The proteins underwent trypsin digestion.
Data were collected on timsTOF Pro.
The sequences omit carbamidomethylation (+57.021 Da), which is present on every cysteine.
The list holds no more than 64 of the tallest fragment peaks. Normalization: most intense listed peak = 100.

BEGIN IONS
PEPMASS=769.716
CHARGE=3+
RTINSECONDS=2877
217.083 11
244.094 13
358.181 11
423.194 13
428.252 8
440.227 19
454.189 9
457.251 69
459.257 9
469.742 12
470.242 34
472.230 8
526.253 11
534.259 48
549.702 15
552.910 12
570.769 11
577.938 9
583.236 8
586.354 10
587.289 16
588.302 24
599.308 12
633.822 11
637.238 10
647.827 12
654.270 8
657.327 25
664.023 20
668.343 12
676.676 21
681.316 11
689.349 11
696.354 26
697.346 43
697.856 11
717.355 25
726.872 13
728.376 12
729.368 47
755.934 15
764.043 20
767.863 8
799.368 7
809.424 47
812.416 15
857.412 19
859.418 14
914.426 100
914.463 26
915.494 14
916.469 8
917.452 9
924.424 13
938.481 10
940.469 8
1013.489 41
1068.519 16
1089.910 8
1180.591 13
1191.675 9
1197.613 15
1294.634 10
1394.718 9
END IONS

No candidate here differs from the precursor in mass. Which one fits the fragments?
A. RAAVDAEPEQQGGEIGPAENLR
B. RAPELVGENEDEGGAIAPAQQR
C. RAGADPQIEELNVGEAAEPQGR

C, which is RAGADPQIEELNVGEAAEPQGR. Count the b and y ions that match: 1 for A, 0 for B and 15 for C.

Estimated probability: 99%
Ion assignments: 914.426: y9, 457.251: y4, 534.259: b10 2+, 809.424: b8, 697.346: b13 2+, 1013.489: y10, 696.354: b7, 717.355: b14-NH3 2+, 657.327: y6, 764.043: prec-NH3 3+, 440.227: y4-NH3, 857.412: y8, 1180.591: b11, 244.094: int. GAD, 647.827: b12 2+, 668.343: a7, 469.742: b9 2+, 728.376: y7, 938.481: b9, 1294.634: b12, 917.452: b18-NH3 2+